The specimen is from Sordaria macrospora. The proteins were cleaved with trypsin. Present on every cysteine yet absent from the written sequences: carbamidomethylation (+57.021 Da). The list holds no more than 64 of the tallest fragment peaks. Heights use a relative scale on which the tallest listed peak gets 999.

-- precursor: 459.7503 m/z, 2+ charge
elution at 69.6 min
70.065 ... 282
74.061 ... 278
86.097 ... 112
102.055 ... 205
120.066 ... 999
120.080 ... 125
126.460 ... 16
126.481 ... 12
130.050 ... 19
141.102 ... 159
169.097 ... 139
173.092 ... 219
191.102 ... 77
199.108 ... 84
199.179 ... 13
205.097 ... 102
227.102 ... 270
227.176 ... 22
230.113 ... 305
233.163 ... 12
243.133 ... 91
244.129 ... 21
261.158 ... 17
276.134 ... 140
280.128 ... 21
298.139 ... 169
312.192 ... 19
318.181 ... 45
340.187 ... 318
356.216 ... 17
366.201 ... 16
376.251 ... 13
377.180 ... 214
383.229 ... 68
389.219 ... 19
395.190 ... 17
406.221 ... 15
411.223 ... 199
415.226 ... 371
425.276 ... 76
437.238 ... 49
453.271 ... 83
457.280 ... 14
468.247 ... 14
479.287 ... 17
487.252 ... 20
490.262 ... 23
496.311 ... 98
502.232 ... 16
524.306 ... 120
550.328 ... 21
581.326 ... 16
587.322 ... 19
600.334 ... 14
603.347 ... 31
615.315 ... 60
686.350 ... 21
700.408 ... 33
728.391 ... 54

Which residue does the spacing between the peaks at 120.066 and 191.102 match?
Here the gap is 71.036, a match for alanine (A) with its residue mass of 71.037.

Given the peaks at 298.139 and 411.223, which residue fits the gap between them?
A residue mass of 113.084, that of leucine or isoleucine (L/I), matches the observed gap of 113.084.

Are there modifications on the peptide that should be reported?
Nope.

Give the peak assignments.
120.07 y1, 191.10 y2, 395.19 y4, 169.10 b2, 298.14 b3, 411.22 b4, 524.31 b5, 728.39 b7, 102.06 y1-H2O, 173.09 y2-H2O, 230.11 y3-H2O, 377.18 y4-H2O, 490.26 y5-H2O, 603.35 y6-H2O, 280.13 b3-H2O, 141.10 a2, 383.23 a4, 496.31 a5, 199.11 int(PE-CO), 199.18 int(LI-CO), 205.10 int(FG), 227.10 int(PE), 227.18 int(LI), 233.16 int(IF-CO), 243.13 int(EL), 261.16 int(IF), 276.13 int(FGA), 318.18 int(IFG), 340.19 int(PEL), 356.22 int(ELI), 389.22 int(IFGA), 453.27 int(PELI), 600.33 int(PELIF), 70.07 imm P, 74.06 imm T, 86.10 imm L/I, 120.08 imm F

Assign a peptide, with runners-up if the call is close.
{"APELIFGAT": 0.99}